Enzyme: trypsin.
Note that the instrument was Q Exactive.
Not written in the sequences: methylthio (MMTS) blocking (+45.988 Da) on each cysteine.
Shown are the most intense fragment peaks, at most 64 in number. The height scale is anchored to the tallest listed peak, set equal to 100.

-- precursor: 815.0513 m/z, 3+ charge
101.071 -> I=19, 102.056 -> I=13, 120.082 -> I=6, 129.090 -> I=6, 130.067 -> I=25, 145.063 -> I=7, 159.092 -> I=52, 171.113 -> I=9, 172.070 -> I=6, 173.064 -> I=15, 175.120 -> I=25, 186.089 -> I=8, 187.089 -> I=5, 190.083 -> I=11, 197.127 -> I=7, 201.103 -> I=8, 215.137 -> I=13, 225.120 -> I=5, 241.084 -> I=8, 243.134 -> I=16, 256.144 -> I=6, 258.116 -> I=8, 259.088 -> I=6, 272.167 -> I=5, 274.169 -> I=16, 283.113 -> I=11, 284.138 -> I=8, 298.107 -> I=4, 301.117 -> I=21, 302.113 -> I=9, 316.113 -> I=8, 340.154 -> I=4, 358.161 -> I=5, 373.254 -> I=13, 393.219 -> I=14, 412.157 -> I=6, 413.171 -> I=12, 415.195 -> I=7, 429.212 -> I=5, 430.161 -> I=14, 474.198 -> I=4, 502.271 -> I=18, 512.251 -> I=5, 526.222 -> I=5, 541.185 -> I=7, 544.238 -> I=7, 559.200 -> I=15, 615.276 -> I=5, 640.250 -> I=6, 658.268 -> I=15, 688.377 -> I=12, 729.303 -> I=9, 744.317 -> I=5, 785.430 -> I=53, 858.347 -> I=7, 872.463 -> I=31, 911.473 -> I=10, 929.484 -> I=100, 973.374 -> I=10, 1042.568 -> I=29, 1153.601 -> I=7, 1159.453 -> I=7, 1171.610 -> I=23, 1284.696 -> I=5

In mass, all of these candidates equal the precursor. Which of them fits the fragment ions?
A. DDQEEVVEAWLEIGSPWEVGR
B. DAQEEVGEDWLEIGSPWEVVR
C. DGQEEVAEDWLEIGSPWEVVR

Best fit: C

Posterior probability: 99%
Peak identities:
929.48 → y8
785.43 → y6
159.09 → immonium W
872.46 → y7
1042.57 → y9
175.12 → y1
1171.61 → y10
301.12 → b3
101.07 → immonium Q
243.13 → LE internal
559.20 → b5
658.27 → b6
430.16 → b4
393.22 → y6^2
215.14 → LE-CO internal
373.25 → y3
102.06 → immonium E
688.38 → y5
911.47 → y8-H2O
973.37 → b9
171.11 → VA internal
302.11 → DW internal
729.30 → b7
316.11 → AED internal
284.14 → PW internal
186.09 → GQ internal
1159.45 → b10
858.35 → b8
415.20 → DWL internal
544.24 → EDWL internal
145.06 → a2
1153.60 → y10-H2O
541.19 → b5-H2O
256.14 → PW-CO internal
358.16 → EEV internal
429.21 → WLE internal
512.25 → PWEV internal
1284.70 → y11